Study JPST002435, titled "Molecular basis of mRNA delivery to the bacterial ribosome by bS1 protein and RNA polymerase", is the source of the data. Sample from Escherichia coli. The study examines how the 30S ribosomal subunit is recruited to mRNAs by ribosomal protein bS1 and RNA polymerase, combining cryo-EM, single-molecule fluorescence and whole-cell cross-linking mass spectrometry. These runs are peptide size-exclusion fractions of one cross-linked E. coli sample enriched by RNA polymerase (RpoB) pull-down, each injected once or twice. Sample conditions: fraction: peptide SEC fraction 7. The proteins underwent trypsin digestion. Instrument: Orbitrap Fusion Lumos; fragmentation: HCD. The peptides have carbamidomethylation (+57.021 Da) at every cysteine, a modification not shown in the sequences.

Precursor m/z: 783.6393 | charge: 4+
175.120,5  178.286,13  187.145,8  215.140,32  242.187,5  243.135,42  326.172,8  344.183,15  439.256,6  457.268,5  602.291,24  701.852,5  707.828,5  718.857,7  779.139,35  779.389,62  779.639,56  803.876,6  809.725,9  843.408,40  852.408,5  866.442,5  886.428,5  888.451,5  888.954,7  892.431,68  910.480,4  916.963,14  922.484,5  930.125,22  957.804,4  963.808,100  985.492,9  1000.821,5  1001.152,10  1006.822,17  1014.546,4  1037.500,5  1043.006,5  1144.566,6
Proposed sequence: IETLFTNDLDHGPYISETLRVDPTNDR 0.99
PTMs: none | Molecular formula: C136H211N37O48 | Calculated monoisotopic mass: 3130.5207 Da | Intensity explained: 85% | Bond coverage: 13 of 26 | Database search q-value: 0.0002 | From protein: DNA-directed RNA polymerase subunit beta (rpoB, P0A8V4) | Residues: 333-359 | Protein's organism: Escherichia coli | Residues whose order the peaks leave open: N7-L9, P13-I15, S16-D22, P23-D26
Marked peaks: y1 (175.120), y5 (602.291), y12^2 (701.852), y15^2 (888.451), y16^2 (916.963), y17^2 (985.492), y18^2 (1043.006), y21^3 (809.725), y22^3 (843.408), y23^3 (892.431), y24^3 (930.125), y25^3 (963.808), y26^3 (1006.822), b2 (243.135), b3 (344.183), b4 (457.268), b3-18 (326.172), b4-18 (439.256), a2 (215.140), precursor-18^4 (779.139), precursor-17^4 (779.389), precursor-17^4 isotope (779.639), y15^2 isotope (888.954)